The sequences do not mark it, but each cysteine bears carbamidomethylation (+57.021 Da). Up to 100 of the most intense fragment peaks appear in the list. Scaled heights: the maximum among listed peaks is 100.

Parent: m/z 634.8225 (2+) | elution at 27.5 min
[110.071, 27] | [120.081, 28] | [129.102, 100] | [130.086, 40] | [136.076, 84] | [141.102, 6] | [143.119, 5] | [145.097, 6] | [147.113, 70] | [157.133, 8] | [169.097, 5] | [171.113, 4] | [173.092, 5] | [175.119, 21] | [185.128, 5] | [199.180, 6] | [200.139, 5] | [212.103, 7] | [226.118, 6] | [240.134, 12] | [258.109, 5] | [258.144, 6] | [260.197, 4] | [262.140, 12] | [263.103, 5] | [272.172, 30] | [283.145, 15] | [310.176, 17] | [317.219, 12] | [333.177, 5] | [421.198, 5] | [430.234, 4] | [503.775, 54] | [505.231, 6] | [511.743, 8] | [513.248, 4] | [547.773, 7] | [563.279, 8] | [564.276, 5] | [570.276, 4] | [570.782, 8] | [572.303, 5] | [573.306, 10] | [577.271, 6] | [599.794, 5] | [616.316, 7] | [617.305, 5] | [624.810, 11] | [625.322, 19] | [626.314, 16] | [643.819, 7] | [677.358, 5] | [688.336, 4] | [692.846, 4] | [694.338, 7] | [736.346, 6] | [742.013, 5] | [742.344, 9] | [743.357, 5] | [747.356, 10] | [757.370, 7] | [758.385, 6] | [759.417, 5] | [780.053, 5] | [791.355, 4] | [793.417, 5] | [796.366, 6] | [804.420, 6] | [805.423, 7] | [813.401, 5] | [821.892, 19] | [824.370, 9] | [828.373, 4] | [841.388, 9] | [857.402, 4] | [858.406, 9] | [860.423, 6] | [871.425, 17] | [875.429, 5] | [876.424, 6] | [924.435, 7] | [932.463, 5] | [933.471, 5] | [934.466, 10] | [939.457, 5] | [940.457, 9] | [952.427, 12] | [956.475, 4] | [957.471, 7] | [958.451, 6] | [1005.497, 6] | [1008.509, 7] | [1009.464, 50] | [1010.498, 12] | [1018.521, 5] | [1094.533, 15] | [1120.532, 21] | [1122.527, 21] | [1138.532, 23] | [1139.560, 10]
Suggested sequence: FDGRGSGFQGLK (confidence 0.99)
Elemental formula: C56H85N17O17
Theoretical neutral mass: 1267.6309 Da
Mass error: -0.4 ppm
Explained intensity: 34%
Cleavages seen: 6 of 11
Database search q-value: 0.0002
Measured neutral mass: 1267.630 Da
Peak identities:
120.081 → Imm-F
129.102 → y1-H2O
130.086 → y1-NH3
147.113 → y1
260.197 → y2
263.103 → b2
317.219 → y3
503.775 → y10 2+
505.231 → b10 2+
626.314 → parent-NH3 2+
793.417 → y8
824.370 → b8
924.435 → a9
952.427 → b9
1094.533 → a11
1122.527 → b11
Probably co-isolated: KESYSVYVYK/2 at m/z 633.32, with b2 258.144, y2 310.176, b6 694.338, b7 857.402, b8 956.475, y8 1008.509

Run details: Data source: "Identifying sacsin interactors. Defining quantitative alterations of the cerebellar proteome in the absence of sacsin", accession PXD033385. The study covers Homo sapiens and Mus musculus. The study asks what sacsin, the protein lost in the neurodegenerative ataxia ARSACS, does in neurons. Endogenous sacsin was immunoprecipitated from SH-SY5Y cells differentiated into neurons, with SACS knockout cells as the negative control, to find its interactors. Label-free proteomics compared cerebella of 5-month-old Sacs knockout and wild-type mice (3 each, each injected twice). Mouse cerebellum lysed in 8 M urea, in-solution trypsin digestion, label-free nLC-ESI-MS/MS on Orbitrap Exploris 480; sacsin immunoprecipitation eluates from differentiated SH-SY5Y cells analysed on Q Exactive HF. The sample: strain: C57BL/6; material: cerebellum; genotype: wild type; extract: whole tissue lysate (8 M urea); method: Orbitrap Exploris 480. The enzyme used for digestion was trypsin. Fragmentation by HCD.